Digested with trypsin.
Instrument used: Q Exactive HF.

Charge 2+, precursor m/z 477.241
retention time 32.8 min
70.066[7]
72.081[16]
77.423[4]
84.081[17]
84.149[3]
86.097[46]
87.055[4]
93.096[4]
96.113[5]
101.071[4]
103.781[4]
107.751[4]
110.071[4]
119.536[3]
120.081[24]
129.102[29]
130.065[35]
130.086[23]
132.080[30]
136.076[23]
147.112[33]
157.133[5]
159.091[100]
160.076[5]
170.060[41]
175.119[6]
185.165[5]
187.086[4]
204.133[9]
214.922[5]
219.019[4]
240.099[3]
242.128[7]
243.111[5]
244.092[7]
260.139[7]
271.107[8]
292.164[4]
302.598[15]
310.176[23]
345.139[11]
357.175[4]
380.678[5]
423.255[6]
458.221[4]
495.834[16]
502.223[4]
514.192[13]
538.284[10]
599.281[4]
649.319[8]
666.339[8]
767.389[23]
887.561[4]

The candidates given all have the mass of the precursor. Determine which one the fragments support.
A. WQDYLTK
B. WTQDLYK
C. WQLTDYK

B
b and y ions matched to peaks: 2 for A, 6 for B and 3 for C.

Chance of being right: 99%
Identified fragments: 147.112 [y1], 310.176 [y2], 423.255 [y3], 538.284 [y4], 666.339 [y5], 767.389 [y6], 129.102 [y1-H2O], 130.086 [y1-NH3], 292.164 [y2-H2O], 649.319 [y5-NH3], 514.192 [b4-NH3], 260.139 [a2], 244.092 [internal QD], 345.139 [internal TQD], 357.175 [internal QDL], 458.221 [internal TQDL], 84.081 [K-NH3 immonium], 86.097 [L/I immonium], 101.071 [Q immonium], 136.076 [Y immonium], 159.091 [W immonium]